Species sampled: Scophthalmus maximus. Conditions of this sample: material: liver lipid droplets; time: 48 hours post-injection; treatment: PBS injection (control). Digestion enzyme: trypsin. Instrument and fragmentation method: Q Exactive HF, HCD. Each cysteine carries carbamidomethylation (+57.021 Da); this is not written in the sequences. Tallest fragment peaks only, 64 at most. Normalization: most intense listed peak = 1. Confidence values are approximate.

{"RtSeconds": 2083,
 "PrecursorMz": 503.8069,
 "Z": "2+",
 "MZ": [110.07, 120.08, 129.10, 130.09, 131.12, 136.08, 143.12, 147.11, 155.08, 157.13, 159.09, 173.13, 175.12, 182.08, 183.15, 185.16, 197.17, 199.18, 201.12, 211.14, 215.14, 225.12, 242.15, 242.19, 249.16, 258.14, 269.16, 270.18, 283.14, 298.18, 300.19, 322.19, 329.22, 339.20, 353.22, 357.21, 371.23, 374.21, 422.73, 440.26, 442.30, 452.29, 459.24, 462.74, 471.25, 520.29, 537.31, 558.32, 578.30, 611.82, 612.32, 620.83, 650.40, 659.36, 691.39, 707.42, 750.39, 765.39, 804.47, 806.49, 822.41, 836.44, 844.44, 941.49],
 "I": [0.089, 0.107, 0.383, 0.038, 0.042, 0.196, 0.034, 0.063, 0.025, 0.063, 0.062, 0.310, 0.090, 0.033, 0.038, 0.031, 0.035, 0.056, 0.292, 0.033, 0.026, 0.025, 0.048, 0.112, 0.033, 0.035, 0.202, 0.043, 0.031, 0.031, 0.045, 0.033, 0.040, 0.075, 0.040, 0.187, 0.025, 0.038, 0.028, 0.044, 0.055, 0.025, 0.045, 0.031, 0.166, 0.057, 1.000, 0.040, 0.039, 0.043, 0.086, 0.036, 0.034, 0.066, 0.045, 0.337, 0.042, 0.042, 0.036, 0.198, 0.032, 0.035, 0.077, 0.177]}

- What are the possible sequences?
  SLVGIPPAPR, 0.99

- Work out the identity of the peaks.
  a2	173.13
y1	175.12
internal IP-CO	183.15
b2	201.12
internal IP	211.14
y5(2+)	269.16
internal LVG	270.18
b3	300.19
a4	329.22
b4-H2O	339.20
b4	357.21
y4	440.26
b5-H2O	452.29
y5-NH3	520.29
y5	537.31
y6	650.40
y7	707.42
y8	806.49

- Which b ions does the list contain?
  b2, b3 and b4.

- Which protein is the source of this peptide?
  Stress-70 protein, mitochondrial (F2P81_025514, A0A6A4RPK1), residues 528 to 537 (not unique: other genes encoding it, 2).